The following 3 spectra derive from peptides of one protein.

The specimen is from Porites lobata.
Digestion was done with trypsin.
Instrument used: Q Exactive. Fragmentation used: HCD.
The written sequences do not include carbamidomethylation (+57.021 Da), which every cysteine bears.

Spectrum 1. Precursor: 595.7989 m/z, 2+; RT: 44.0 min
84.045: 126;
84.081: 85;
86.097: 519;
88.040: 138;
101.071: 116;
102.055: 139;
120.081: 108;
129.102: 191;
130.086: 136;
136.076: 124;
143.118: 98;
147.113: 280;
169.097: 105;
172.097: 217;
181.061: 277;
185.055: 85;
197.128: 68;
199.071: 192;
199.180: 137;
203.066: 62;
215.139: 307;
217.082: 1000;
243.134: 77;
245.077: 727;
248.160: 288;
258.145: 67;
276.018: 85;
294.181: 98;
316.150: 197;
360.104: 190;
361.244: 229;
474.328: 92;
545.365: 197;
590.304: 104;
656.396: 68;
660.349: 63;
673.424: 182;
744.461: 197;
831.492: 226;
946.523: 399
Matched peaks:
a2: 217.082
b2: 245.077
immonium L/I: 86.097
y9: 946.523
internal LT: 215.139
y2: 248.160
y1: 147.113
y3: 361.244
y8: 831.492
y7: 744.461
y5: 545.365
y1-H2O: 129.102
b3: 360.104
y6: 673.424
immonium E: 102.055
a1: 88.040
y1-NH3: 130.086
immonium E-H2O: 84.045
immonium Q: 101.071
y4: 474.328
immonium K-NH3: 84.081
internal DS-H2O: 185.055
internal LT-H2O: 197.128
y6-NH3: 656.396
internal DS: 203.066
Proposed peptides: {"DEDSAQALLTK": "very high, 99%"}

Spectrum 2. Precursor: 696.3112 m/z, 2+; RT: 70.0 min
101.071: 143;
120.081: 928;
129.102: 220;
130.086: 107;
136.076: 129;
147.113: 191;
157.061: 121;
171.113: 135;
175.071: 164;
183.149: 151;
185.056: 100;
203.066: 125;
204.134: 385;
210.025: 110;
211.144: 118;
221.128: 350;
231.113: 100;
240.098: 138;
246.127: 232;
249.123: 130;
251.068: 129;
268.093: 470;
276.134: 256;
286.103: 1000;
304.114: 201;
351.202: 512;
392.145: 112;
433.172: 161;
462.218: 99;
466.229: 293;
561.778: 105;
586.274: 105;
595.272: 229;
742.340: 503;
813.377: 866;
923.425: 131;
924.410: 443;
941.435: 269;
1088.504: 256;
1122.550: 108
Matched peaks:
b3-H2O: 286.103
immonium F: 120.081
y7: 813.377
y3: 351.202
y6: 742.340
y8-NH3: 924.410
y2: 204.134
internal TF-CO: 221.128
y4: 466.229
y8: 941.435
y9: 1088.504
internal FQ: 276.134
y5: 595.272
y1-H2O: 129.102
b3: 304.114
y1: 147.113
a2: 175.071
b4-H2O: 433.172
immonium Q: 101.071
y8-H2O: 923.425
internal TF: 249.123
b2: 203.066
internal FED: 392.145
y1-NH3: 130.086
y10-H2O²⁺: 586.274
b2-H2O: 185.056
internal TF-H2O: 231.113
y8-H2O²⁺: 462.218
Proposed peptides: {"DSTFQAFEDFGK": "very high, 99%"}

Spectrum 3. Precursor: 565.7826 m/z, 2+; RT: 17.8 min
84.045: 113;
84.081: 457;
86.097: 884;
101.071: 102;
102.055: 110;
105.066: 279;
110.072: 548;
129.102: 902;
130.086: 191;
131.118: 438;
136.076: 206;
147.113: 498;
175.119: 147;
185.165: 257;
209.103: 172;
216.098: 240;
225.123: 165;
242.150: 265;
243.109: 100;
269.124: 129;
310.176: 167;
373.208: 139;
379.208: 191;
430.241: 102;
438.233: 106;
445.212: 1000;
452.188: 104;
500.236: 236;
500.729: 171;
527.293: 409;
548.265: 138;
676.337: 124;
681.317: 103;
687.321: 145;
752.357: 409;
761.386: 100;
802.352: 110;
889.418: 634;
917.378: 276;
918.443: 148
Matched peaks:
y7²⁺: 445.212
y1-H2O: 129.102
immonium L/I: 86.097
y7: 889.418
immonium H: 110.072
y1: 147.113
immonium K-NH3: 84.081
y6: 752.357
b2: 242.150
y8-H2O²⁺: 500.236
immonium Y: 136.076
b3: 379.208
y1-NH3: 130.086
internal HA: 209.103
y8-NH3²⁺: 500.729
y2: 310.176
b2-NH3: 225.123
immonium Q-NH3: 84.045
y3: 438.233
internal HAQD: 452.188
y5: 681.317
immonium Q: 101.071
Proposed peptides: {"LQHAQDQYK": "very high, 99%"}

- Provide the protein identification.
  Spectrin alpha chain (PLOB_00023024, A0ABN8NM60).